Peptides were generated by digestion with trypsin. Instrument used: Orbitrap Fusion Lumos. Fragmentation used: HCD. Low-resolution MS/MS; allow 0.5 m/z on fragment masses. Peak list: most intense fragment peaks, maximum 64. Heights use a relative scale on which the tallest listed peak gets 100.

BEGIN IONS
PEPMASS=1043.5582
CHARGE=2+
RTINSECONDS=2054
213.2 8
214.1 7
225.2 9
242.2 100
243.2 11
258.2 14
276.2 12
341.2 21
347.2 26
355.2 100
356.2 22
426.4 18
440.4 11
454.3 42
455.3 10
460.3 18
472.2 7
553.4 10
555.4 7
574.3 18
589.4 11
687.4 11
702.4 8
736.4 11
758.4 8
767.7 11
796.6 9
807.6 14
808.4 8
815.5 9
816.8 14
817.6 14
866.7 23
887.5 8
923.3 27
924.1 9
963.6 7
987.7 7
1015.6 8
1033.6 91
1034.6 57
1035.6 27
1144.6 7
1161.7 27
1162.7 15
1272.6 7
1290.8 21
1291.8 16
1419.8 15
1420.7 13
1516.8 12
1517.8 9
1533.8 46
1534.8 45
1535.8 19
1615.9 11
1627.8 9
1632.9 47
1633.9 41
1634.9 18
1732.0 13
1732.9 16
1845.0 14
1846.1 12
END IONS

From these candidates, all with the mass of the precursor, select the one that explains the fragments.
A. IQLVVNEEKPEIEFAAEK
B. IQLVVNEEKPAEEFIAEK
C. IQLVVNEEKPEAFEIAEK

IQLVVNEEKPEAFEIAEK, labeled C. Per candidate, the matched b and y ions number 20 for A, 21 for B and 23 for C.

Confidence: 99%
Labelled peaks: 225.2 [b(2)-NH3] | 242.2 [b(2)] | 258.2 [y(2)-H2O] | 276.2 [y(2)] | 347.2 [y(3)] | 355.2 [b(3)] | 356.2 [b(3) isotope] | 426.4 [a(4)] | 454.3 [b(4)] | 455.3 [b(4) isotope] | 460.3 [y(4)] | 553.4 [b(5)] | 589.4 [y(5)] | 736.4 [y(6)] | 758.4 [y(13)-H2O++] | 767.7 [y(13)++] | 796.6 [b(7)] | 807.6 [y(7)] | 808.4 [y(7) isotope] | 866.7 [y(15)++] | 923.3 [y(16)++] | 1015.6 [y(9)-H2O] | 1033.6 [y(9)] | 1144.6 [y(10)-NH3] | 1161.7 [y(10)] | 1162.7 [y(10) isotope] | 1272.6 [y(11)-H2O] | 1290.8 [y(11)] | 1291.8 [y(11) isotope] | 1419.8 [y(12)] | 1420.7 [y(12) isotope] | 1516.8 [y(13)-NH3] | 1517.8 [y(13)-NH3 isotope] | 1533.8 [y(13)] | 1534.8 [y(13) isotope] | 1615.9 [y(14)-NH3] | 1632.9 [y(14)] | 1633.9 [y(14) isotope] | 1732.0 [y(15)] | 1732.9 [y(15) isotope] | 1845.0 [y(16)] | 1846.1 [y(16) isotope]